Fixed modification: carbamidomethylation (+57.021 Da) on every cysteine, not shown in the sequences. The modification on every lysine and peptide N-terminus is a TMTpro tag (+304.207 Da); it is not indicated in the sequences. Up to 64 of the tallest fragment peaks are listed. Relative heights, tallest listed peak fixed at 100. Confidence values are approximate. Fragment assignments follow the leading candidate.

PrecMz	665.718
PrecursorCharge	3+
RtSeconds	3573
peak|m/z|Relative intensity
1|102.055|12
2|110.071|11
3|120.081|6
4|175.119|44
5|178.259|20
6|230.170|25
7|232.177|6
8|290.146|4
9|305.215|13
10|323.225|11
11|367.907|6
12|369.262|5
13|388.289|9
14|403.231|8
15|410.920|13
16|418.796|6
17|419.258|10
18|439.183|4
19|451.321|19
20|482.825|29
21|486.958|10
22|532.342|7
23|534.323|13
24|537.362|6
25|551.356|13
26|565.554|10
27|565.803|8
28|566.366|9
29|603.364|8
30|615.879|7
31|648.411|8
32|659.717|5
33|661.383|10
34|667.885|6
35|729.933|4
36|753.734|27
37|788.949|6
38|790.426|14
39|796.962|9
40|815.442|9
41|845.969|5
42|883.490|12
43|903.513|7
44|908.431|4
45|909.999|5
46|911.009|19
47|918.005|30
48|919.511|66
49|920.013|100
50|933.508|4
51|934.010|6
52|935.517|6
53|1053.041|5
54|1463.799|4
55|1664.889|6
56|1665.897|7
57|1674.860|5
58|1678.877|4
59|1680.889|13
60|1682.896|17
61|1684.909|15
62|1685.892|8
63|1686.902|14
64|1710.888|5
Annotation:
  175.119 y1 +R
  290.146 y2 +D
  403.231 y3 +I
  603.364 y7++
  667.885 y8++ +E
  1463.799 y9 +E
  788.949 y10++ +L
  419.258 b1 +N
  532.342 b2 +L
  661.383 b3 +E
  790.426 b4 +E
  903.513 b5 +L
  796.962 b8++ +QKE
  911.009 b10++ +ID
  659.717 precursor-H2O+++
  102.055 imm. E
  305.215 intact tag
Interpretation: NLEELQKEIDR
Certainty: almost certain
PTMs: only the fixed ones
Monoisotopic mass: 1994.1293 Da
Matched intensity: 23%
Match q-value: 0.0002
Order taken from the database: Q6-E8

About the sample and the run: The sample was taken from Mus musculus. Conditions of this sample: material: heart. Digestion: trypsin. Spectra from Orbitrap Fusion Lumos, fragmentation method HCD.